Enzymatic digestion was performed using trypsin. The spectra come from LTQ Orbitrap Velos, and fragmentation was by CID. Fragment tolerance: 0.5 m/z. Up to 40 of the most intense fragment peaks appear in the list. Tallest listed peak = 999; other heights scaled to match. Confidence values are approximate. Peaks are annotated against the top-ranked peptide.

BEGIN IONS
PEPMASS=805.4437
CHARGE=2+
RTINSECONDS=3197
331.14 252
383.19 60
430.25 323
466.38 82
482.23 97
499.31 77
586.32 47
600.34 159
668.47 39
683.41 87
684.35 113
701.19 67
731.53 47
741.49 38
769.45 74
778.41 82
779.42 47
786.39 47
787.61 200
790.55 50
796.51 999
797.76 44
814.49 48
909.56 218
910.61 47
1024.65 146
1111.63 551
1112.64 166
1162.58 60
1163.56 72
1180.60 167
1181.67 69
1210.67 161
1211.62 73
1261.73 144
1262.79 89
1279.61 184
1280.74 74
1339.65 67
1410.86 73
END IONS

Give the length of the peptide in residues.
16 amino acid residues.

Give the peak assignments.
| m/z | ion |
|---|---|
| 331.14 | y3 +PSK |
| 430.25 | y4 +V |
| 600.34 | y6 +GI |
| 909.56 | y9 +IPV |
| 1024.65 | y10 +D |
| 1111.63 | y11 +S |
| 1210.67 | y12 +V |
| 1339.65 | y13 +E |
| 1410.86 | y14 +A |
| 741.49 | y15²⁺ +A |
| 499.31 | b5 |
| 586.32 | b6 +S |
| 701.19 | b7 +D |
| 814.49 | b8 +I |
| 1180.60 | b12 |
| 1279.61 | b13 +V |
| 778.41 | y8-H2O |
| 383.19 | b4-NH3 |
| 482.23 | b5-NH3 |
| 683.41 | b7-H2O |
| 684.35 | b7-NH3 |
| 1162.58 | b12-H2O |
| 1163.56 | b12-NH3 |
| 1261.73 | b13-H2O |
| 786.39 | a8 |
| 910.61 | y9+i |
| 1112.64 | y11+i |
| 1181.67 | b12+i |
| 1211.62 | y12+i |
| 1262.79 | b13-H2O+i |
| 1280.74 | b13+i |

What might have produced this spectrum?
1. QAAEVSDIPVGIVPSK	secure

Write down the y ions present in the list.
y3, y4, y6, y9, y10, y11, y12, y13, y14 and y15.

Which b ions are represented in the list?
b5, b6, b7, b8, b12 and b13.

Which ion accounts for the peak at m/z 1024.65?
mz=1024.65; ion=y10; description=the last 10 residues (DIPVGIVPSK), charge 1+

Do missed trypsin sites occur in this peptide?
It has none.